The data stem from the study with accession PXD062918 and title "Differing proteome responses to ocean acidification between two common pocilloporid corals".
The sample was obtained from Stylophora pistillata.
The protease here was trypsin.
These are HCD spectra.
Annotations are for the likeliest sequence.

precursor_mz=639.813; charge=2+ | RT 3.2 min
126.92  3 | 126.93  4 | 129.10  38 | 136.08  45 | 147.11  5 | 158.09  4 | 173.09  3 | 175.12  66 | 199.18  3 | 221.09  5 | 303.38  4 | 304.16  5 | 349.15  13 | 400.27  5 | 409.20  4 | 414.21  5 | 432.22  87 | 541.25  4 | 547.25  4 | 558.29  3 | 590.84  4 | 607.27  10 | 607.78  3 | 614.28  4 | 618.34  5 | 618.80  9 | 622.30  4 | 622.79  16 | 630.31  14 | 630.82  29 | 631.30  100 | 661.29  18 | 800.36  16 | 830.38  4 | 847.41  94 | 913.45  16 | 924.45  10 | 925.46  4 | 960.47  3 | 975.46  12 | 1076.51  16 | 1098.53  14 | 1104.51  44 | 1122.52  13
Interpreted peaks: 175.12 (y1) | 304.16 (y2) | 432.22 (y3) | 547.25 (y4) | 661.29 (y5) | 409.20 (y6(2+)) | 221.09 (b2) | 349.15 (b3) | 618.34 (b5) | 847.41 (b7) | 975.46 (b8) | 1104.51 (b9) | 158.09 (y1-NH3) | 414.21 (y3-H2O) | 800.36 (y6-NH3) | 913.45 (y7-NH3) | 1098.53 (y9-NH3) | 830.38 (b7-NH3) | 1076.51 (a9) | 630.82 (precursor-H2O(2+)) | 631.30 (precursor-NH3(2+)) | 136.08 (immonium Y)
Shortlist:
- YGQLRNDQER (prob. 99%)
PTMs: none | Formula: C52H83N19O19 | Calculated monoisotopic mass: 1277.6113 Da | Intensity explained: 78% | Cleavages seen: 8 of 9 | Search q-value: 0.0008 | Protein: Allograft inflammatory factor 1 (AIF1, A0A2B4SZJ4) | Position in protein: 12-21 | Residues whose order the peaks leave open: Y1-G2